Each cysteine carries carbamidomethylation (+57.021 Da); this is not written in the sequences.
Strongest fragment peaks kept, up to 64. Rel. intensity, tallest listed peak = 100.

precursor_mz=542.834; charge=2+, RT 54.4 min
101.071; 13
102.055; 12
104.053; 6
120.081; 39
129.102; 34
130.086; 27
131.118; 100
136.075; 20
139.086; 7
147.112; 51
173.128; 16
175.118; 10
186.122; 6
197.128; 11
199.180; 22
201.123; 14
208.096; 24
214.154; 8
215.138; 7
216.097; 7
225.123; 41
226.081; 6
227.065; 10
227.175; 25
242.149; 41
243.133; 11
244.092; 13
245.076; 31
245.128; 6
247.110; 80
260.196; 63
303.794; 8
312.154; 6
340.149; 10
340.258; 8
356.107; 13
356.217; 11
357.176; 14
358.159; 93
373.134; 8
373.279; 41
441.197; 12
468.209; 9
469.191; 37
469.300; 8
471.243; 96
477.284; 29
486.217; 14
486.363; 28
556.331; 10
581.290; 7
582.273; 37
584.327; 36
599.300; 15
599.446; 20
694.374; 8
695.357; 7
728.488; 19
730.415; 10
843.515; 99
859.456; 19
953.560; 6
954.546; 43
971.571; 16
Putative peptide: LQDELLILK
Match confidence: very strong, 99%
Explained intensity: 71%; Cleavages seen: 8 of 8; Order not shown by the fragments: none
Peak labels: 101.071 -> imm(Q), 102.055 -> imm(E), 129.102 -> y1-H2O, 130.086 -> y1-NH3, 147.112 -> y1, 199.180 -> internal-LL-CO, 214.154 -> a2, 215.138 -> internal-EL-CO, 216.097 -> internal-QD-CO, 225.123 -> b2-NH3, 227.065 -> internal-DE-H2O, 227.175 -> internal-LL, 242.149 -> b2, 243.133 -> internal-EL, 244.092 -> internal-QD, 245.076 -> internal-DE, 260.196 -> y2, 340.149 -> b3-NH3, 340.258 -> internal-LLI, 356.217 -> internal-ELL, 357.176 -> b3, 358.159 -> internal-DEL, 373.134 -> internal-QDE, 373.279 -> y3, 468.209 -> b4-H2O, 469.191 -> b4-NH3, 469.300 -> internal-ELLI, 471.243 -> internal-DELL, 477.284 -> y8-H2O^2, 486.217 -> b4, 486.363 -> y4, 581.290 -> b5-H2O, 582.273 -> b5-NH3, 599.300 -> b5, 599.446 -> y5, 694.374 -> b6-H2O, 695.357 -> b6-NH3, 728.488 -> y6, 843.515 -> y7, 953.560 -> y8-H2O, 954.546 -> y8-NH3, 971.571 -> y8

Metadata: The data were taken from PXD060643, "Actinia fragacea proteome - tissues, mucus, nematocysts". The biological material was derived from Actinia fragacea. Sample conditions: extract: SDT buffer protein extract, trypsin digest. Digestion enzyme: trypsin. Recorded on Q Exactive HF.